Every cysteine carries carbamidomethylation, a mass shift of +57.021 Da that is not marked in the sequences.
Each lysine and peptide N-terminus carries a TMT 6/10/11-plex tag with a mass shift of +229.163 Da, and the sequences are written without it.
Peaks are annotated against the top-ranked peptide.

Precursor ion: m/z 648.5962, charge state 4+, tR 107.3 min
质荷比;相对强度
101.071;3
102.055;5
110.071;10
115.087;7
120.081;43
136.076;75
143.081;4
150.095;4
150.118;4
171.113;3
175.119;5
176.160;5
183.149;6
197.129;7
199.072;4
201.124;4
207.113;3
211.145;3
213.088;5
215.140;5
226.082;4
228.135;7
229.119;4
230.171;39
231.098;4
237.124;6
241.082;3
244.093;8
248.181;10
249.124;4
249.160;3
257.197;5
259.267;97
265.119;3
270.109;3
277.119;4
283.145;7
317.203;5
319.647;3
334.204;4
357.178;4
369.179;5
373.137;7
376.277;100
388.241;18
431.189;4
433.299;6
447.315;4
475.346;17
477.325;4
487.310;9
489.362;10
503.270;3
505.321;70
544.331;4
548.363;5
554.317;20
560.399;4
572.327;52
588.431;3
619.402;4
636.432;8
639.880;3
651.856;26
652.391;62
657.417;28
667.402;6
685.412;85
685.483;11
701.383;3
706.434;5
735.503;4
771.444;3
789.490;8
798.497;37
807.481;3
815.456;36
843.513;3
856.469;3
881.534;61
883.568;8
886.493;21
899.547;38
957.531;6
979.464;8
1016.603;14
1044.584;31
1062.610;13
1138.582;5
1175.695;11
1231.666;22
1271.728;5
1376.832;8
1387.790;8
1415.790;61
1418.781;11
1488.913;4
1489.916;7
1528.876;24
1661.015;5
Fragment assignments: 376.277 -> y1 +K; 505.321 -> y2 +E; 652.391 -> y3 +F; 815.456 -> y4 +Y; 886.493 -> y5 +A; 957.531 -> y6 +A; 317.203 -> b1 +S; 388.241 -> b2 +A; 572.327 -> b4 +PS; 685.412 -> b5 +I; 798.497 -> b6 +L; 899.547 -> b7 +T; 1062.610 -> b8 +Y; 1175.695 -> b9 +L; 1418.781 -> b11 +NE; 487.310 -> y2-H2O; 554.317 -> b4-H2O; 667.402 -> b5-H2O; 881.534 -> b7-H2O; 1271.728 -> b10-H2O; 544.331 -> a4; 657.417 -> a5; 115.087 -> int(AA-CO); 143.081 -> int(AA); 197.129 -> int(LT-H2O); 201.124 -> int(SI); 215.140 -> int(LT); 226.082 -> int(NE-H2O); 228.135 -> int(LN); 237.124 -> int(TY-CO); 244.093 -> int(NE); 249.124 -> int(FE-CO); 265.119 -> int(TY); 277.119 -> int(FE); 357.178 -> int(LNE); 373.137 -> int(NEE); 102.055 -> imm(E); 120.081 -> imm(F); 136.076 -> imm(Y); 230.171 -> tag ion
Peptide candidates:
  SAPSILTYLNEESAAYFEK	confident
Modified residues: only the fixed ones | Precursor mass error: -0.6 ppm | Share of listed intensity explained: 63% | Bonds covered: 15 of 18 | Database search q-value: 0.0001 | Source protein: Histidine--tRNA ligase (hisS, O32039) | Residues: 220-238 | Protein's organism: Bacillus subtilis

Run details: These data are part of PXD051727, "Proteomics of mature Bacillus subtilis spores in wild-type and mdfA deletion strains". Derived from Bacillus subtilis PY79. Sample conditions: strain: PY79; material: mature spores; extract: high pH reversed-phase peptide fraction; fraction: 4. The proteins had been digested by trypsin. Instrument used: Orbitrap Fusion.